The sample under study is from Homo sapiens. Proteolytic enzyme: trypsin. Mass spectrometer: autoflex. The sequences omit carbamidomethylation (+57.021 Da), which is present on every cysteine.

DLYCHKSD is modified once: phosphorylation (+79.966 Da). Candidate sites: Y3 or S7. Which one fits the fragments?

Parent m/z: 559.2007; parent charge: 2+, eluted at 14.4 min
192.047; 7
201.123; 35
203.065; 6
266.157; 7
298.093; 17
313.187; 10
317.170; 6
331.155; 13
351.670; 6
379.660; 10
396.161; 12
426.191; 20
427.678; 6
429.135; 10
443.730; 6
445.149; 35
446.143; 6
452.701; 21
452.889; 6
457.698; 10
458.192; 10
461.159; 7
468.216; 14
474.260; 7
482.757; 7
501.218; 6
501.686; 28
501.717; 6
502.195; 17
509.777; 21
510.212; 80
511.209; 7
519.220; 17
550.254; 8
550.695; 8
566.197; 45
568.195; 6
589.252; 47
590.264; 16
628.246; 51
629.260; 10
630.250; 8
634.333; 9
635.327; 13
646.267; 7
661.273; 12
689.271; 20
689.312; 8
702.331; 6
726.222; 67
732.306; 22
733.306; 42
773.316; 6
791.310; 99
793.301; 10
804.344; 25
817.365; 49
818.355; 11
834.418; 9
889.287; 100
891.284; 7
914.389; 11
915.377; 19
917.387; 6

The modification is on S7: DLYCHKS[Phospho]D. Ion(s) y4 at 566.197, y5 at 726.222 and b6 at 817.365: match for S7, no match for Y3.

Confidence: high, 99%
Peaks accounted for: a2 (201.12) | y2-H3PO4 (203.07) | y3-H3PO4 (331.16) | y6-H3PO4 2+ (396.16) | int(CHK) (426.19) | y3 (429.14) | y6 2+ (445.15) | y7-H3PO4 2+ (452.70) | int(YCH) (461.16) | y4-H3PO4 (468.22) | y7 2+ (501.69) | precursor-H3PO4 2+ (510.21) | precursor-NH3 2+ (550.70) | y4 (566.20) | int(YCHK) (589.25) | y5-H3PO4 (628.25) | a5 (661.27) | b5 (689.27) | y5 (726.22) | y6-H3PO4 (791.31) | b6 (817.37) | y6 (889.29)